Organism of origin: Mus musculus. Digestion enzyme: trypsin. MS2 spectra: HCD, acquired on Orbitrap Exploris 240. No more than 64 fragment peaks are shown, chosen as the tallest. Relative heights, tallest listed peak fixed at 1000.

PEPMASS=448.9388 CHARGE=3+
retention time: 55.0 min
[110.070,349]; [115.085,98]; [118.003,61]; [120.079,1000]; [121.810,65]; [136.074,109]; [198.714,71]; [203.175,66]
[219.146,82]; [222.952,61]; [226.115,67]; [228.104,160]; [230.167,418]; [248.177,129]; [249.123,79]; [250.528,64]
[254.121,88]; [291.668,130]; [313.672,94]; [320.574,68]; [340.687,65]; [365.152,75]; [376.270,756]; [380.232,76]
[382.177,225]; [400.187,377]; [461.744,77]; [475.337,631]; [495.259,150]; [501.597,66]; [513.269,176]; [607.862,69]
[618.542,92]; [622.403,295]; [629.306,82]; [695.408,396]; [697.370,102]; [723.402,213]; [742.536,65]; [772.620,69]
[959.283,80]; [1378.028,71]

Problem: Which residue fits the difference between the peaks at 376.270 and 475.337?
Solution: Subtraction gives 99.067, which matches the residue mass of valine (V) (99.068).

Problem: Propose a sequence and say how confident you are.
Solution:
- ENRLPLFVK[+229.1629] (confidence 99%)

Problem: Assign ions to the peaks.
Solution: 120.079 [immonium F] | 230.167 [tag ion] | 376.270 [y1] | 382.177 [b3-H2O] | 400.187 [b3] | 475.337 [y2] | 495.259 [b4-H2O] | 513.269 [b4] | 622.403 [y3] | 695.408 [a6] | 723.402 [b6]

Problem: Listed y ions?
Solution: y1, y2 and y3.

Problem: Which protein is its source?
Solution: Ankyrin-2 (Ank2, Q8C8R3), residues 1375 to 1383.

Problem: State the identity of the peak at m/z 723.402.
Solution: At m/z 723.402: b6, corresponding to the first 6 residues (ENRLPL), charge 1+.